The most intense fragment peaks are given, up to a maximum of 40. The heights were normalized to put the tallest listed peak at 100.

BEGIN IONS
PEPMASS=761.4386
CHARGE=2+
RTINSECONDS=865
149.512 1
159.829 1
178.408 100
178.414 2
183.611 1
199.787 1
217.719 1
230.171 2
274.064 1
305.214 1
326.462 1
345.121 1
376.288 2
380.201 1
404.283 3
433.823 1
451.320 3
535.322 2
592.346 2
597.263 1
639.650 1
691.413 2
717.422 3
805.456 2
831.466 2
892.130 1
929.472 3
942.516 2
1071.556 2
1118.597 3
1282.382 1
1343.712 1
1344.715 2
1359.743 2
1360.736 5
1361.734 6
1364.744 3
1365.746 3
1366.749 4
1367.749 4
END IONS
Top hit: (tmtpro)-VMGVNHEK(tmtpro)
Match probability: 90%
Mods: a TMTpro tag on the N-terminus and a TMTpro tag on K8; Error: -0.3 ppm; Explained intensity: 15%; Bonds covered: 7 of 7; Source protein: Glyceraldehyde-3-phosphate dehydrogenase (GAPDH, P04406); Cleavage: one end was not made by the enzyme; Order not shown by the fragments: none
What each peak is:
- cleaved tag, 305.21
- a1, 376.29
- b1, 404.28
- y1, 451.32
- b2, 535.32
- b3, 592.35
- b4, 691.41
- y3, 717.42
- b5, 805.46
- y4, 831.47
- b6, 942.52
- b7, 1071.56
- y7, 1118.60

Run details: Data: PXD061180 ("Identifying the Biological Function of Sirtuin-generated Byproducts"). This one is from Homo sapiens. Sample details: strain: HCT116; material: cell lysate; extract: soluble fraction after 48-58 °C heat gradient; multiplexed treatments: water control, O-acetyl-ADP-ribose, ADP-ribose, nicotinamide, NAD, AMP (1 mM each). The protein sample was treated with trypsin for digestion. Recorded with HCD fragmentation (instrument: Orbitrap Fusion Lumos).